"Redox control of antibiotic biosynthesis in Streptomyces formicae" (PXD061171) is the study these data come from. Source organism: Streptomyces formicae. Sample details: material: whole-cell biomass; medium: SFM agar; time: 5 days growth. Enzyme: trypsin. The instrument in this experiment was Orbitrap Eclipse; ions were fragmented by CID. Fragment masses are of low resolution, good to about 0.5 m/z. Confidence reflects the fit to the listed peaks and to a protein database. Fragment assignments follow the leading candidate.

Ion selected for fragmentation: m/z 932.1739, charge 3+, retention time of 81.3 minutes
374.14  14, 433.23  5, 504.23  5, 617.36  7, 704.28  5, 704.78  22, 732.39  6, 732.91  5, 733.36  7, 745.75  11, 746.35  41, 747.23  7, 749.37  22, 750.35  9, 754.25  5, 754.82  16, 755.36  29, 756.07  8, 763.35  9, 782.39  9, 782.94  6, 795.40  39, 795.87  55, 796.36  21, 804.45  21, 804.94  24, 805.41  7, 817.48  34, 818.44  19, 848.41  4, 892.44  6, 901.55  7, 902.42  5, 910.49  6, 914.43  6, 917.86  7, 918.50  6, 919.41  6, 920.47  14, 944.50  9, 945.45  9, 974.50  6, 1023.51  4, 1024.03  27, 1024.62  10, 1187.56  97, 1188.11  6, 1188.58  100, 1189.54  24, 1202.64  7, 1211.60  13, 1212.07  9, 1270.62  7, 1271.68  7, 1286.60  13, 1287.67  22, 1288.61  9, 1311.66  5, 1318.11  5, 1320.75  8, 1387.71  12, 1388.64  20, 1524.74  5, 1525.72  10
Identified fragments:
y4 374.14
y7 +PYD 749.37
y8 +V 848.41
y11 +PEL 1187.56
y12 +V 1286.60
y13 +T 1387.71
y14 +H 1524.74
y14++ 763.35
b2 +[TMTpro]-GA 433.23
b3 +A 504.23
b4 +L 617.36
b5 +E 746.35
b6 +A 817.48
b11 1270.62
b12++ +H 704.78
b13++ +T 755.36
b14++ +V 804.94
b17++ +PEL 974.50
b18++ +V 1024.03
b21++ +PYD 1211.60
y7-NH3 732.39
y9-NH3 944.50
b14-H2O++ 795.40
b5 iso1 747.23
y7 iso1 750.35
b6 iso1 818.44
b11 iso1 1271.68
Putative peptide: [TMTpro]-GAALEALPATAHTVPELVPYDAGAR (confidence 0.99)
Molecular formula: C119[13C]7H201N31[15N]2O38
Theoretical neutral mass: 2793.4986 Da
Error: +0.5 ppm
Bond coverage: 12 of 24
Taxon: Streptomyces formicae
Precursor neutral mass: 2793.500 Da
Order taken from the database: G1-A2, L7-A11, P15-L17, P19-D21, A22-R25